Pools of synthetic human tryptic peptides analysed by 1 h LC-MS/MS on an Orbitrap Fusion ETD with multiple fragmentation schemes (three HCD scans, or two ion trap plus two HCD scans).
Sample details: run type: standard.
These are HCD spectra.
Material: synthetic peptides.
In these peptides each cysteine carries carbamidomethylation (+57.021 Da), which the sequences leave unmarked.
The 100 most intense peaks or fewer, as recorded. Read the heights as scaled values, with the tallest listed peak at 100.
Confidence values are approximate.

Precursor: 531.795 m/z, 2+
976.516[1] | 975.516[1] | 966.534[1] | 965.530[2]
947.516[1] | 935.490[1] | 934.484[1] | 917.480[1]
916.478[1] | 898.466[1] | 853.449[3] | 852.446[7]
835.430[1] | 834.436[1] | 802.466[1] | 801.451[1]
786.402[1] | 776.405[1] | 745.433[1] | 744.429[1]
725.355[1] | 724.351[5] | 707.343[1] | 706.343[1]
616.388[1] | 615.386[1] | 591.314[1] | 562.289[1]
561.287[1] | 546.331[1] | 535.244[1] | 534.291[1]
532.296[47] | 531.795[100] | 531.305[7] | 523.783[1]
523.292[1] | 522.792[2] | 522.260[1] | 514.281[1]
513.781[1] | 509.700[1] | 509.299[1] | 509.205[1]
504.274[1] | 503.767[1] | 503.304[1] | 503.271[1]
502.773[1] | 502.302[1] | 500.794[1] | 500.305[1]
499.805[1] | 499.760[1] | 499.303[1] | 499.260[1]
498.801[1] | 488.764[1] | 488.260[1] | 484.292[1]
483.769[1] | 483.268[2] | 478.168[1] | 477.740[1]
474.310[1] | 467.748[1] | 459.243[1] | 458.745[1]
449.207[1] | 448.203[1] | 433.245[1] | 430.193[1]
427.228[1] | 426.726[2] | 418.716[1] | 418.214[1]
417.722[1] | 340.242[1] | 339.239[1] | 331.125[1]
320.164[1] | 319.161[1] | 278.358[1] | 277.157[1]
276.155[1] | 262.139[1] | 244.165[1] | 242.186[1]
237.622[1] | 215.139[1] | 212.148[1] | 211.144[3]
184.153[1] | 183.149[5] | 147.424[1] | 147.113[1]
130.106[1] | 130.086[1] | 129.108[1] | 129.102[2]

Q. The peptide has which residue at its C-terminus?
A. It is lysine (K).

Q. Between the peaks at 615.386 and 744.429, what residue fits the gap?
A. That is a gap of 129.043, so it matches glutamate (E) (residue mass 129.043).

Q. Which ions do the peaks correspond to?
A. 147.113 [y1 +K], 262.139 [y2 +D], 319.161 [y3 +G], 448.203 [y4 +E], 561.287 [y5 +I], 724.351 [y6 +Y], 852.446 [y7 +K], 426.726 [y7(2+)], 965.530 [y8 +L], 483.268 [y8(2+)], 211.144 [b2 +PL], 339.239 [b3 +K], 502.302 [b4 +Y], 615.386 [b5 +I], 744.429 [b6 +E], 801.451 [b7 +G], 916.478 [b8 +D], 458.745 [b8(2+)], 129.102 [y1-18], 130.086 [y1-17], 430.193 [y4-18], 706.343 [y6-18], 834.436 [y7-18], 417.722 [y7-18(2+)], 418.214 [y7-17(2+)], 947.516 [y8-18], 484.292 [b4-18], 898.466 [b8-18], 183.149 [a2], 474.310 [a4], 522.792 [p-18(2+)], 531.795 [p(2+)], 242.186 [int(LK)], 277.157 [int(YI)], 534.291 [int(KYIE)], 130.106 [y1-18 M+1], 184.153 [a2 M+1], 212.148 [b2 M+1], 320.164 [y3 M+1], 340.242 [b3 M+1], 418.716 [y7-17(2+) M+1], 427.228 [y7(2+) M+1], 449.207 [y4 M+1], 459.243 [b8(2+) M+1], 483.769 [y8(2+) M+1], 503.304 [b4 M+1], 523.292 [p-18(2+) M+1], 532.296 [p(2+) M+1], 562.289 [y5 M+1], 616.388 [b5 M+1], 707.343 [y6-18 M+1], 725.355 [y6 M+1], 745.433 [b6 M+1], 853.449 [y7 M+1], 917.480 [b8 M+1], 966.534 [y8 M+1]

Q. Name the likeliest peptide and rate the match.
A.
  PLKYIEGDK (99%)